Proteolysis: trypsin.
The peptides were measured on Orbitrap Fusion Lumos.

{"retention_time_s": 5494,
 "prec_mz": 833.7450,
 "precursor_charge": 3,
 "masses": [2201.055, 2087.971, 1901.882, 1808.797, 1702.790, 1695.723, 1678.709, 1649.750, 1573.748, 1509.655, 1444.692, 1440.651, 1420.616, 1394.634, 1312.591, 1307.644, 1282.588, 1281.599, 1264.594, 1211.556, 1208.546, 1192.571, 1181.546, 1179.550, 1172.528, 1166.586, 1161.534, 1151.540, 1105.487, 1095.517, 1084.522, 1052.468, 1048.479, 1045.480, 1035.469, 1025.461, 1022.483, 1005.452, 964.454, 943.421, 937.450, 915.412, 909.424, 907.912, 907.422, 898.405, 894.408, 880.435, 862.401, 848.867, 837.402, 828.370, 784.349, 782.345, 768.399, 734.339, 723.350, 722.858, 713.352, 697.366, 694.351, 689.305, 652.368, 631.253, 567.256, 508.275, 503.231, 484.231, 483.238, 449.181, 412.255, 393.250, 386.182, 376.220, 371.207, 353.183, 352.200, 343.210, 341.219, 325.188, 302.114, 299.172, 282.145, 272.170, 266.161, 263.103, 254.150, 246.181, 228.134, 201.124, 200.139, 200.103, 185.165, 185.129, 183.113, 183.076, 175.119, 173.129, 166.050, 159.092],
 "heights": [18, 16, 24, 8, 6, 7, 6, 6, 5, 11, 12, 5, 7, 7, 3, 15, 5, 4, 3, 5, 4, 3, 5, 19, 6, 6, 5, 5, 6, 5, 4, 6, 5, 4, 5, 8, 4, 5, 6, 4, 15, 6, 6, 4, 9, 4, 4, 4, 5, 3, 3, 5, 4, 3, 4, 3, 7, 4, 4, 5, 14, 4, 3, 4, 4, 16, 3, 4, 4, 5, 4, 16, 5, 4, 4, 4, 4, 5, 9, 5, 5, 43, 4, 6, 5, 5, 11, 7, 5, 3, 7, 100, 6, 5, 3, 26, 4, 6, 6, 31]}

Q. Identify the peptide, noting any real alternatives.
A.
1. AQVLWAQEEHKNQGWWDFVK - 0.99

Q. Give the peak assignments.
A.
y2 246.181
y3 393.250
y4 508.275
y5 694.351
y6 880.435
y7 937.450
y9 1179.550
y10 1307.644
y11 1444.692
y11++ 722.858
y12 1573.748
y13 1702.790
y15 1901.882
y16 2087.971
y17 2201.055
b2 200.103
b3 299.172
b4 412.255
b10 1192.571
y3-NH3 376.220
y8-NH3 1048.479
y9-H2O 1161.534
y14-NH3++ 907.422
y16-H2O++ 1035.469
b2-NH3 183.076
b3-NH3 282.145
b17-NH3++ 1045.480
int. QV-CO 200.139
int. QV 228.134
int. DF 263.103
int. HK 266.161
int. WD 302.114
int. QVL 341.219
int. LWA 371.207
int. WAQ 386.182
int. WDF 449.181
Imm-W 159.092

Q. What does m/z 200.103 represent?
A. m/z 200.103, ion b2, the first 2 residues (AQ), charge 1+.

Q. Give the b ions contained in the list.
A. b2, b3, b4 and b10.

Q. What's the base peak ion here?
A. The ion observed at m/z 200.103 is b2. It represents the first 2 residues (AQ), charge 1+.

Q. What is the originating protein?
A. 2-oxoglutarate dehydrogenase, mitochondrial (g.20848, A0A1B6EUW2, Cuerna arida), residues 927 to 946; the same sequence is also encoded elsewhere (other genes: 1).